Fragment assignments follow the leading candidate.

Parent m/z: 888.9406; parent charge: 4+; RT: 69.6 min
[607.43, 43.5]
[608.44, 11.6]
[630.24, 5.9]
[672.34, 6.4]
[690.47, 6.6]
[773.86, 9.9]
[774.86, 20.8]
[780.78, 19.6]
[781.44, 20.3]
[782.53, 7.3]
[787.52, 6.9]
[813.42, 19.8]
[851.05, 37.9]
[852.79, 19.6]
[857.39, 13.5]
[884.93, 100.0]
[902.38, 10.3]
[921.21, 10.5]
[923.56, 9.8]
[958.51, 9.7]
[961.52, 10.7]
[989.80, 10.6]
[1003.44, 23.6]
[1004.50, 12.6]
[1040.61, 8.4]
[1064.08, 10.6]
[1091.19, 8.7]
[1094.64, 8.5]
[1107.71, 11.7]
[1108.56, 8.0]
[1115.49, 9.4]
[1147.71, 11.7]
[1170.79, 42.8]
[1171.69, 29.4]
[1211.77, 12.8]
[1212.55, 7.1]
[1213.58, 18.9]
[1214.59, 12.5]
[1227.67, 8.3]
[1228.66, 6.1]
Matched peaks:
607.43 → y_11^2
672.34 → y_6
787.52 → y_7
851.05 → b_23^3
857.39 → y_16^2
902.38 → y_8
1003.44 → y_9
1004.50 → y_9 isotope
1064.08 → y_19^2
1107.71 → y_20^2
1170.79 → b_21^2
1213.58 → y_11
1214.59 → y_11 isotope
ID: IIRDLQDAATELSHEFKEGGEPITDDSTSLHK
How sure: high, 90%
PTMs: none | Formula: C152H242N42O56 | Intensity explained: 38% | Bond coverage: 8 of 31 | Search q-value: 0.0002 | Protein: FYVE and coiled-coil domain-containing protein 1 (Fyco1, Q8VDC1) | Organism: Mus musculus | Order not fixed by the main ion series: I1-L12, H14-F16, K17-E21, P22-I23, S27-K32

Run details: The sample was sourced from Mus musculus. Experimental condition: strain: Swiss; material: brain synaptic membrane fraction; time: postnatal day 15. Protease used: trypsin. Run on Orbitrap Fusion, fragmented with HCD. Fragment tolerance: 0.5 m/z.